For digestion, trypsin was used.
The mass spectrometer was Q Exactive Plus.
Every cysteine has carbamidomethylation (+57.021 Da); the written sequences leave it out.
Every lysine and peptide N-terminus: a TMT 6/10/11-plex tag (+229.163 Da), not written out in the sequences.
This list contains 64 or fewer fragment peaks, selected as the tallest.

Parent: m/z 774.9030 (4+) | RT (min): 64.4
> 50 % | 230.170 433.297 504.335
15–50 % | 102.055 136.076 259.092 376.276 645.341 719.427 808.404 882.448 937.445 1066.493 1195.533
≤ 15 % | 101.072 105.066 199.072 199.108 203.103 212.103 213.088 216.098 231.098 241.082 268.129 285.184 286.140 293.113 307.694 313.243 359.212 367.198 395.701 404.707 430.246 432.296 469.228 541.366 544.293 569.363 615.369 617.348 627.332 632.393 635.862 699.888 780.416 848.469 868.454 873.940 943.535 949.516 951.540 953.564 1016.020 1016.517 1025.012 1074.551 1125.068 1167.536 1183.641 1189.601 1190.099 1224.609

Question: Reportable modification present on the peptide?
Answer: No reportable modification.

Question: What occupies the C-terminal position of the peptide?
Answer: K, that is, lysine.

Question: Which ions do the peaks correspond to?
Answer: 376.276 y1, 433.297 y2, 504.335 y3, 632.393 y4, 719.427 y5, 848.469 y6, 949.516 y7, 951.540 y14(2+), 359.212 b1, 430.246 b2, 544.293 b3, 645.341 b4, 808.404 b5, 937.445 b6, 1066.493 b7, 1195.533 b8, 882.448 b11(2+), 1025.012 b14(2+), 1074.551 b15(2+), 1125.068 b16(2+), 1189.601 b17(2+), 615.369 y4-NH3, 627.332 b4-H2O, 873.940 b11-NH3(2+), 617.348 a4, 1167.536 a8, 199.108 internal-PT, 203.103 internal-TE-CO, 212.103 internal-PN, 213.088 internal-TE-H2O, 216.098 internal-NT, 231.098 internal-TE, 241.082 internal-EE-H2O, 259.092 internal-EE, 268.129 internal-PTS-H2O, 286.140 internal-PTS, 293.113 internal-YE, 569.363 internal-PNK, 101.072 Imm-Q, 102.055 Imm-E, 136.076 Imm-Y, 230.170 cleaved tag, 1190.099 b17(2+) 13C

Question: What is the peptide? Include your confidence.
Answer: EANTYEEEPNKPTSVTESQAGK, very high

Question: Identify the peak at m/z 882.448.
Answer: That's b11(2+) at m/z 882.448, in other words the first 11 residues (EANTYEEEPNK), charge 2+.

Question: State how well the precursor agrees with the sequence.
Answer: The calculated m/z equals 774.9040; accordingly, the error equals -1.2 ppm.

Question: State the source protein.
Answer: Secretogranin-3 (SCG3, A0A8C0TMW7), residues 322 to 343; the same sequence is also encoded elsewhere (other genes: 4).

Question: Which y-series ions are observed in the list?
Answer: y1, y2, y3, y4, y5, y6, y7 and y14.